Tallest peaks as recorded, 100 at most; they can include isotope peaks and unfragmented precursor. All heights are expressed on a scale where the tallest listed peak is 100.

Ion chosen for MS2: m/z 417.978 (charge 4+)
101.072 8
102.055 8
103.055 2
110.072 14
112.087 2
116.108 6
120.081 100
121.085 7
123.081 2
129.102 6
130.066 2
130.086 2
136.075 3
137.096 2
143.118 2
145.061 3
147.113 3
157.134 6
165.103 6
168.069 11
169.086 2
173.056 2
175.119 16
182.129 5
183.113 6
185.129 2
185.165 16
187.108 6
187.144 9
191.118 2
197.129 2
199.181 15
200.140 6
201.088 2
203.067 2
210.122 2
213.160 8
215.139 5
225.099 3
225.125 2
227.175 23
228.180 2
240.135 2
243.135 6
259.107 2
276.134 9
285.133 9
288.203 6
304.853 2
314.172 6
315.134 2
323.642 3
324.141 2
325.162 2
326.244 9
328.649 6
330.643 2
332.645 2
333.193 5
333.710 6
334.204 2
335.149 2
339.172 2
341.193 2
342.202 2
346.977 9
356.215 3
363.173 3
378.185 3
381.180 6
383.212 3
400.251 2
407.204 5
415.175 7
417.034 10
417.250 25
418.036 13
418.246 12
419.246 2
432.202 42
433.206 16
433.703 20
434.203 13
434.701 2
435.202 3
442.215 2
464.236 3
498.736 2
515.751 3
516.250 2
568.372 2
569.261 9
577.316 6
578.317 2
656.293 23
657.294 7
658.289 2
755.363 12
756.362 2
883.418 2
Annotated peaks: 101.072 = imm(Q), 102.055 = imm(E), 110.072 = imm(H), 112.087 = imm(R-NH3), 120.081 = imm(F), 121.085 = imm(F) iso1, 175.119 = y1, 185.165 = internal LV-CO, 187.108 = internal VS, 199.181 = a2, 201.088 = internal EA, 213.160 = internal LV, 215.139 = internal LE-CO, 225.099 = internal SH, 225.125 = internal LE-H2O, 227.175 = b2, 228.180 = b2 iso1, 243.135 = internal LE, 276.134 = internal FQ, 285.133 = y4++, 314.172 = internal LEA, 326.244 = b3, 328.649 = y5++, 335.149 = y2, 342.202 = internal VLE, 378.185 = y6++, 415.175 = y3-NH3, 432.202 = y3, 433.206 = y3 iso1, 433.703 = y7-NH3++, 434.203 = y7-NH3++ iso1, 434.701 = y7-NH3++ iso2, 442.215 = y7++, 515.751 = y8++, 516.250 = y8++ iso1, 568.372 = b5, 569.261 = y4, 656.293 = y5, 657.294 = y5 iso1, 755.363 = y6, 756.362 = y6 iso1, 883.418 = y7
Rank 1: LLVLEAFQVSHPC[Carbamidomethyl]R, probability 99%
Mods: carbamidomethylation on C13
Chemical formula: C75H121N21O20S
Matched intensity: 65%
Cleavages seen: 11 of 13
Protein: Maleylacetoacetate isomerase (GSTZ1, O43708)
Protein positions: 193-206
Protein's organism: Homo sapiens
Precursor neutral mass: 1667.883 Da
Residues the ladder does not order: L4-E5

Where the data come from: Taxonomy: Homo sapiens. Conditions of this sample: material: liver tissue; method: LC-MS/MS, Q Exactive HF. Peptides were produced with trypsin as the protease. Precursor fragmentation: HCD.